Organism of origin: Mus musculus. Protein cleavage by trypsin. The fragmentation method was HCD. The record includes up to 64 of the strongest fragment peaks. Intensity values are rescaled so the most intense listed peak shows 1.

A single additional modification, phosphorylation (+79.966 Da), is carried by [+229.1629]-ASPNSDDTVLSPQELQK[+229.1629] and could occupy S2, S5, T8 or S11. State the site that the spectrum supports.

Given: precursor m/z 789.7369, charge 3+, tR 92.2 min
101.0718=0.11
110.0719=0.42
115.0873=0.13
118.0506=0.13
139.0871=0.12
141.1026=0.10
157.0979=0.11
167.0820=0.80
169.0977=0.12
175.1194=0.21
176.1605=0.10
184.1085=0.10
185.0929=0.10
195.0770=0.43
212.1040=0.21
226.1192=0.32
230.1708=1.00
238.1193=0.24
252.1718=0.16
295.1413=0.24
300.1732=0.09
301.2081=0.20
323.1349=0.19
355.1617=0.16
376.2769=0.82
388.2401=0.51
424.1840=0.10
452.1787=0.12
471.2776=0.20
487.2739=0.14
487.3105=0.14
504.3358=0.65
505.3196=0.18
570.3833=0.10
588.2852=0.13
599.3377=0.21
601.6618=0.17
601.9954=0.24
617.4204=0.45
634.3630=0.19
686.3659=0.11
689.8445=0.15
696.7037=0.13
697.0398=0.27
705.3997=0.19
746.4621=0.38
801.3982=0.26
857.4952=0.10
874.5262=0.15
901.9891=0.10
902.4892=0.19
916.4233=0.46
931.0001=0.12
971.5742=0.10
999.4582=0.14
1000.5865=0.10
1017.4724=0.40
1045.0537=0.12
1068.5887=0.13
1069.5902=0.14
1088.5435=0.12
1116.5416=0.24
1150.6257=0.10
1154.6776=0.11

The modification is on S11: [+229.1629]-ASPNSDDTVLS[+79.9663]PQELQK[+229.1629]. On the basis of b8 at 1017.4724 and b9 at 1116.5416, the site that fits is S11, not T8. A fit to b6 at 801.3982, b7 at 916.4233 and b8 at 1017.4724 is obtained with S11 and not with S5. b2 at 388.2401, b7 at 916.4233 and b8 at 1017.4724 will fit S11 but will not fit S2.

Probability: 99%
What each peak is: imm. Q at 101.0718, intact tag at 230.1708, b1 at 301.2081, PQE internal at 355.1617, y1 at 376.2769, b2 at 388.2401, y2-NH3 at 487.3105, y2 at 504.3358, b4 at 599.3377, y3 at 617.4204, b5 at 686.3659, y4 at 746.4621, b6 at 801.3982, y5-NH3 at 857.4952, y5 at 874.5262, b7 at 916.4233, y6 at 971.5742, b8-H2O at 999.4582, b8 at 1017.4724, a9 at 1088.5435, b9 at 1116.5416